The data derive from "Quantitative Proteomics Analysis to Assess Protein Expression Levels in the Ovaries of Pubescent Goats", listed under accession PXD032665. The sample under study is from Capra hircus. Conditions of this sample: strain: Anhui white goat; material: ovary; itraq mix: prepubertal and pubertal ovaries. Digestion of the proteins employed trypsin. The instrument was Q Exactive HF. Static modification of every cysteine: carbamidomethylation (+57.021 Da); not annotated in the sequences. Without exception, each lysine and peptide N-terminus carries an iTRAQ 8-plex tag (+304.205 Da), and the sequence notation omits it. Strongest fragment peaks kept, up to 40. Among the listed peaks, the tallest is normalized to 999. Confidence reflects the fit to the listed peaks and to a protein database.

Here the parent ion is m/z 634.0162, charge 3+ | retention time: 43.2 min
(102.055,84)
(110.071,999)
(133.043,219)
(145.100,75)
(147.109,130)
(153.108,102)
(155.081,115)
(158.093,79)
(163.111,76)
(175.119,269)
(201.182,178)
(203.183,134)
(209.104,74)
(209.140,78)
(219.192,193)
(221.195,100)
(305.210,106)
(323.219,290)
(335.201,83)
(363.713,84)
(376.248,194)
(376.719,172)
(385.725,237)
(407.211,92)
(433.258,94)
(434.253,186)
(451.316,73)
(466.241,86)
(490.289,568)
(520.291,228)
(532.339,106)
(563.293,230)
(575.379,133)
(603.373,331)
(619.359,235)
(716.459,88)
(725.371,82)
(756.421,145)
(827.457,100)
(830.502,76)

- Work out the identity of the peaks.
  175.119 is y1 +R, 407.211 is y3 +TM, 520.291 is y4 +I, 619.359 is y5 +V, 756.421 is y6 +H, 827.457 is y7 +A, 376.248 is b1 +A, 490.289 is b2 +N, 603.373 is b3 +L, 716.459 is b4 +L, 830.502 is b5 +N, 158.093 is y1-17, 575.379 is a3, 209.104 is AH internal, 102.055 is E immonium, 110.071 is H immonium, 305.210 is whole tag

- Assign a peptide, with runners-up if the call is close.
  ANLLNNEAHVITMR (prob. 99%)

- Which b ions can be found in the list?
  b1, b2, b3, b4 and b5.

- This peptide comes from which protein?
  ATP-dependent DNA helicase (RECQL, A0A452FXI8), residues 576 to 589 (not unique: other genes encoding it, 2).